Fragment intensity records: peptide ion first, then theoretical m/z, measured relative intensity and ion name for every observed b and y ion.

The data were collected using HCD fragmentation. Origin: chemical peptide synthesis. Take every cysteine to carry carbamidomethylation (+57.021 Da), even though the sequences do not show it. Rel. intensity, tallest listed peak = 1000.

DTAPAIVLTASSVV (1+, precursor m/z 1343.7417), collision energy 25
1. 385.172 = 31 b4
2. 456.209 = 232 b5
3. 569.293 = 621 b6
4. 668.361 = 1000 b7
5. 676.388 = 117 y7
6. 775.456 = 77 y8
7. 781.445 = 865 b8
8. 882.493 = 833 b9
9. 953.530 = 832 b10
10. 1040.562 = 733 b11
11. 1056.630 = 99 y11
12. 1127.594 = 85 b12
13. 1226.663 = 112 b13

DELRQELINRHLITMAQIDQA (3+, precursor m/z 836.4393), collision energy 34
1. 218.114 = 250 y2
2. 245.077 = 158 b2
3. 333.140 = 120 y3
4. 446.225 = 43 y4
5. 634.341 = 125 b10 2+
6. 702.871 = 217 b11 2+
7. 759.413 = 307 b12 2+
8. 771.363 = 116 b6
9. 815.955 = 394 b13 2+
10. 866.479 = 277 b14 2+
11. 884.447 = 61 b7
12. 931.999 = 360 b15 2+
13. 933.499 = 177 y16 2+
14. 967.517 = 563 b16 2+
15. 997.528 = 155 y17 2+
16. 997.531 = 155 b8
17. 1031.547 = 1000 b17 2+
18. 1075.579 = 61 y18 2+
19. 1088.089 = 107 b18 2+
20. 1145.602 = 440 b19 2+

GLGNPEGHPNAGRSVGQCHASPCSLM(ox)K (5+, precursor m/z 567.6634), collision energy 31
1. 147.113 = 203 y1
2. 171.113 = 557 b2
3. 228.134 = 144 b3
4. 294.148 = 126 y2
5. 342.177 = 83 b4
6. 376.177 = 151 y6 2+
7. 419.694 = 22 y7 2+
8. 494.264 = 26 y4
9. 523.742 = 32 y9 2+
10. 551.257 = 44 b12 2+
11. 568.273 = 1000 b6
12. 625.294 = 188 b7
13. 654.295 = 38 y5
14. 666.310 = 78 b20 3+
15. 691.652 = 563 y19 3+
16. 696.297 = 104 y12 2+
17. 737.339 = 83 y20 3+
18. 751.348 = 450 y6
19. 756.346 = 334 y21 3+
20. 799.360 = 276 y22 3+
21. 831.711 = 430 y23 3+
22. 838.380 = 316 y7
23. 909.417 = 169 y8
24. 1036.975 = 200 y19 2+

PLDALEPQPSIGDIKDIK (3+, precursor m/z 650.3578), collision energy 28
1. 147.113 = 209 y1
2. 211.144 = 249 b2
3. 260.197 = 585 y2
4. 326.171 = 220 b3
5. 397.208 = 300 b4
6. 503.319 = 70 y4
7. 510.292 = 311 b5
8. 543.314 = 683 y10 2+
9. 616.403 = 72 y5
10. 639.335 = 1000 b6
11. 655.869 = 582 y12 2+
12. 720.391 = 76 y13 2+
13. 731.430 = 74 y6
14. 736.388 = 126 b7
15. 788.451 = 382 y7
16. 812.451 = 96 y15 2+
17. 845.438 = 275 b16 2+
18. 864.446 = 422 b8
19. 869.965 = 398 y16 2+
20. 901.535 = 124 y8
21. 926.507 = 92 y17 2+
22. 988.567 = 105 y9
23. 1085.620 = 792 y10
24. 1310.731 = 98 y12

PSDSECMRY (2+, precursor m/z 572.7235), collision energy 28
1. 182.081 = 35 y1
2. 185.092 = 223 b2
3. 300.119 = 141 b3
4. 338.182 = 49 y2
5. 387.151 = 57 b4
6. 423.168 = 5 y6 2+
7. 469.223 = 50 y3
8. 480.681 = 4 y7 2+
9. 482.187 = 127 b8 2+
10. 516.194 = 47 b5
11. 524.197 = 8 y8 2+
12. 629.253 = 189 y4
13. 676.224 = 18 b6
14. 758.296 = 127 y5
15. 807.265 = 10 b7
16. 845.328 = 334 y6
17. 960.355 = 594 y7
18. 963.366 = 4 b8
19. 1047.387 = 1000 y8

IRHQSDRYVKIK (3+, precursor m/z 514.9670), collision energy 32
1. 147.113 = 208 y1
2. 260.197 = 65 y2
3. 270.192 = 34 b2
4. 369.188 = 7 b6 2+
5. 403.766 = 27 y6 2+
6. 407.251 = 15 b3
7. 447.239 = 60 b7 2+
8. 528.770 = 38 b8 2+
9. 535.310 = 8 b4
10. 578.305 = 101 b9 2+
11. 637.354 = 47 y10 2+
12. 642.352 = 1000 b10 2+
13. 698.894 = 236 b11 2+
14. 737.369 = 71 b6

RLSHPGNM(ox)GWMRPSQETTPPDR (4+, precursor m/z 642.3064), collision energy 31
1. 175.119 = 173 y1
2. 242.629 = 76 y4 2+
3. 247.645 = 43 b4 2+
4. 324.682 = 76 b6 2+
5. 381.704 = 123 b7 2+
6. 455.222 = 82 b8 2+
7. 483.732 = 35 b9 2+
8. 484.251 = 206 y4
9. 494.283 = 898 b4
10. 576.772 = 42 b10 2+
11. 585.299 = 102 y5
12. 627.626 = 54 b16 3+
13. 661.309 = 40 b17 3+
14. 691.647 = 1000 y18 3+
15. 694.991 = 38 b18 3+
16. 707.841 = 105 y12 2+
17. 800.880 = 82 y13 2+
18. 829.391 = 180 y14 2+
19. 902.909 = 50 y15 2+
20. 959.930 = 74 y16 2+
21. 988.441 = 48 y17 2+
22. 1127.533 = 36 y10